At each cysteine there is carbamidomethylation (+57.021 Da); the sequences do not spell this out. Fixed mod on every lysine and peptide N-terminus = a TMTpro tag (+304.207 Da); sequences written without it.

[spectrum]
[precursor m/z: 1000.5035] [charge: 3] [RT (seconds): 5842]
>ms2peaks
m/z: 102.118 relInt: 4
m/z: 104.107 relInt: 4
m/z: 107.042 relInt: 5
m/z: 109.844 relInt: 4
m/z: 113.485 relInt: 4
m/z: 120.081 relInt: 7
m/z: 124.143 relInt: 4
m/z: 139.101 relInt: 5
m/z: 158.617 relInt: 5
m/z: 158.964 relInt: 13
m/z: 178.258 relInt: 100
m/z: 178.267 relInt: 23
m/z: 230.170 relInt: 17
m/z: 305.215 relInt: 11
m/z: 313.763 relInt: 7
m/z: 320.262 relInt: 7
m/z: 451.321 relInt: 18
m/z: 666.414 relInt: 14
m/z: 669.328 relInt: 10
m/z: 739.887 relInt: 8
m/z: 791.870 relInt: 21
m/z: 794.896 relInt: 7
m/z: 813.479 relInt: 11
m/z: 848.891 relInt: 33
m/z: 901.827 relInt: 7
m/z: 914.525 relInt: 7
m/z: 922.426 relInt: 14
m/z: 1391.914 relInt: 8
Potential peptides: {"NRPEEFMEMNNFIETFSQK": 0.90}
Modified residues: only the fixed ones | Chemical formula: C120[13C]14H205N29[15N]4O40S2 | Calculated mass: 2998.4814 Da | Precursor error: +2.4 ppm | Source protein: Sorting nexin-7 (Snx7, Q9CY18) | Protein's organism: Mus musculus | Residues whose order the peaks leave open: N1-E8, M9-N10, I13-E14, S17-Q18
Fragment ions:
| m/z | ion |
|---|---|
| 120.081 | Imm-F |
| 305.215 | tag ion |
| 451.321 | y1+ |
| 666.414 | y3+ |
| 669.328 | b8++ |
| 791.870 | b10++ |
| 813.479 | y4+ |
| 848.891 | b11++ |
| 914.525 | y5+ |
| 922.426 | b12++ |

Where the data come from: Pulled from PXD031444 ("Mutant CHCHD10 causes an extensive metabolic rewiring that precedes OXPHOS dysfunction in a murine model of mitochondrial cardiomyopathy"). Sample from Mus musculus. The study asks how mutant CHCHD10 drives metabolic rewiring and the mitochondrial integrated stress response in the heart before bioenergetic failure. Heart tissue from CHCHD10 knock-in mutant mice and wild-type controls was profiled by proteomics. Experimental condition: material: heart. Digestion enzyme: trypsin. MS/MS on Orbitrap Fusion Lumos, fragmentation by HCD.